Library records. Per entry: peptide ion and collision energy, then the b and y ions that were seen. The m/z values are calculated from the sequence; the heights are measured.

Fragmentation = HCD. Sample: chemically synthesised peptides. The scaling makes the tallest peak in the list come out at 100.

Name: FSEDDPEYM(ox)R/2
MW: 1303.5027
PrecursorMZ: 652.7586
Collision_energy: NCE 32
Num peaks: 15
175.119 7 y1
235.108 26 b2
322.154 7 y2
356.160 17 y5++
364.150 2 b3
413.674 1 y6++
479.177 5 b4
485.218 13 y3
594.204 5 b5
614.260 7 y4
711.313 100 y5
826.340 16 y6
941.367 23 y7
1070.410 17 y8
1157.442 14 y9

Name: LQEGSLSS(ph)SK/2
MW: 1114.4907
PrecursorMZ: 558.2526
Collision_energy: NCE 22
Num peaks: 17
147.113 2 y1
234.145 4 y2
242.150 100 b2
371.193 22 b3
373.160 1 y7++
401.143 4 y3
428.214 3 b4
488.175 7 y4
501.711 27 y9++
515.246 2 b5
601.259 6 y5
628.330 3 b6
688.291 6 y6
715.362 1 b7
745.313 34 y7
874.355 85 y8
1002.414 2 y9

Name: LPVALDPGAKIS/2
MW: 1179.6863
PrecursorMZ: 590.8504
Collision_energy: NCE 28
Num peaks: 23
106.050 1 y1
211.144 34 b2
219.134 13 y2
310.213 21 b3
347.229 7 y3
381.250 29 b4
418.266 2 y4
475.287 2 y5
481.787 19 b10++
485.782 2 y10++
494.334 13 b5
534.308 89 y11++
538.329 35 b11++
572.340 100 y6
609.361 55 b6
687.367 21 y7
763.435 4 b8
800.451 16 y8
834.472 23 b9
871.488 34 y9
962.567 14 b10
970.557 24 y10
1067.609 6 y11

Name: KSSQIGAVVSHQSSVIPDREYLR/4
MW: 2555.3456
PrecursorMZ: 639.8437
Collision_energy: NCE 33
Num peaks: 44
175.119 39 y1
216.134 7 b2
288.203 5 y2
301.169 5 b6++
303.166 2 b3
336.687 5 b7++
368.709 27 y5++
431.225 5 b4
451.266 7 y3
466.244 10 b14+++
474.749 10 y7++
479.272 2 b10++
531.291 5 y8++
533.946 39 y13+++
544.309 7 b5
547.801 10 b11++
562.957 22 y14+++
580.309 5 y4
580.825 5 y9++
595.980 10 y15+++
601.330 7 b6
611.831 15 b12++
624.341 20 y10++
629.002 12 y16+++
652.681 5 y17+++
655.347 7 b13++
667.857 100 y11++
671.689 34 y18+++
672.367 49 b7
709.383 20 y19+++
731.886 100 y12++
736.410 10 y5
771.436 24 b8
781.080 10 y21+++
800.416 39 y13++
810.091 12 y22+++
843.932 66 y14++
870.504 7 b9
893.466 41 y15++
943.000 17 y16++
957.536 12 b10
978.518 7 y17++
1007.029 49 y18++
1063.571 20 y19++

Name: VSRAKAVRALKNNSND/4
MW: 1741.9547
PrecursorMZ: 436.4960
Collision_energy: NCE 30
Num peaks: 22
134.045 46 y1
187.108 8 b2
207.627 3 b4++
248.088 10 y2
271.674 5 b5++
307.193 5 b6++
343.209 5 b3
351.561 3 b10+++
356.727 2 b7++
394.259 5 b11+++
414.246 18 b4
434.777 7 b8++
470.296 21 b9++
499.299 36 b14+++
519.625 13 y14+++
526.838 25 b10++
542.341 10 b5
548.636 100 y15+++
590.885 11 b11++
601.318 8 y11++
647.907 10 b12++
704.928 7 b13++

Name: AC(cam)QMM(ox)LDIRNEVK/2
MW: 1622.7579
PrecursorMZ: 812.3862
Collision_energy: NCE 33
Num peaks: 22
147.113 38 y1
232.075 72 b2
246.181 37 y2
360.134 58 b3
489.267 6 y4
491.174 21 b4
625.278 10 b10++
632.823 8 y10++
638.209 10 b5
645.368 24 y5
689.799 13 b11++
696.852 13 y11++
758.452 100 y6
776.868 17 y12++
873.479 48 y7
986.563 42 y8
1133.598 28 y9
1249.549 7 b10
1264.639 25 y10
1378.591 18 b11
1392.697 16 y11
1477.660 9 b12

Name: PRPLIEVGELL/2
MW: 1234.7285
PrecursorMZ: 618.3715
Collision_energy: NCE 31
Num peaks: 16
132.102 8 y1
245.186 25 y2
254.161 13 b2
353.716 6 b6++
403.250 6 b7++
431.761 14 b8++
464.298 3 b4
496.282 25 b9++
530.318 1 y5
552.824 3 b10++
577.382 11 b5
706.425 31 b6
805.493 20 b7
862.515 25 b8
991.557 100 b9
1104.641 12 b10